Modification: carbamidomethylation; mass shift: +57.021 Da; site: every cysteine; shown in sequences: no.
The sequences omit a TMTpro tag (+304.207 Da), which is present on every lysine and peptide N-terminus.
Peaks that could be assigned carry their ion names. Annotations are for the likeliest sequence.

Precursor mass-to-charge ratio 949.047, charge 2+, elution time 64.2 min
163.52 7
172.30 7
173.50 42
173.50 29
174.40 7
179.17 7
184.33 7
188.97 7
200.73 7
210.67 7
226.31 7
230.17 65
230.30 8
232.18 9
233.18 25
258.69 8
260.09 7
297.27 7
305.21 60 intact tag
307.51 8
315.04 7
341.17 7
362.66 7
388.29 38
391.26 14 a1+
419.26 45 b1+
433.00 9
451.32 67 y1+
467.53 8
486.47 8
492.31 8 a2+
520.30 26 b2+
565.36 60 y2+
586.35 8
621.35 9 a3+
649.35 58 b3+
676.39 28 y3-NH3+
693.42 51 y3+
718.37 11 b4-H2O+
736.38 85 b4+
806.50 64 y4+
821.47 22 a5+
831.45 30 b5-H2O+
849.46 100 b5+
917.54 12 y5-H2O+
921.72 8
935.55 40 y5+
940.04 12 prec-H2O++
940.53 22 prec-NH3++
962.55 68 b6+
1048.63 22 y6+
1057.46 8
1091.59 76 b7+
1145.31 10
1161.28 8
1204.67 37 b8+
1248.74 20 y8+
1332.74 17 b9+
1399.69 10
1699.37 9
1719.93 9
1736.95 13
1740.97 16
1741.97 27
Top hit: NTESIIELQNK 99%
Mods: only the fixed ones
Chemical formula: C70[13C]14H143N17[15N]4O27
Calculated monoisotopic mass: 1896.0813 Da
Share of listed intensity explained: 69%
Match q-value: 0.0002
Taxon: Rattus norvegicus

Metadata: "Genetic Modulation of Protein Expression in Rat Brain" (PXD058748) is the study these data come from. Organism: Rattus norvegicus. Brain proteomes of two parental rat strains and 29 HXB/BXH recombinant inbred strains were profiled by TMT-based proteomics to map genetic regulation of protein expression. Runs are fractions of pooled TMT-labelled samples, so individual strains are mixed within each run. The sample: material: whole brain. The peptides come from proteins digested with trypsin. MS/MS on Orbitrap Fusion, fragmentation by HCD.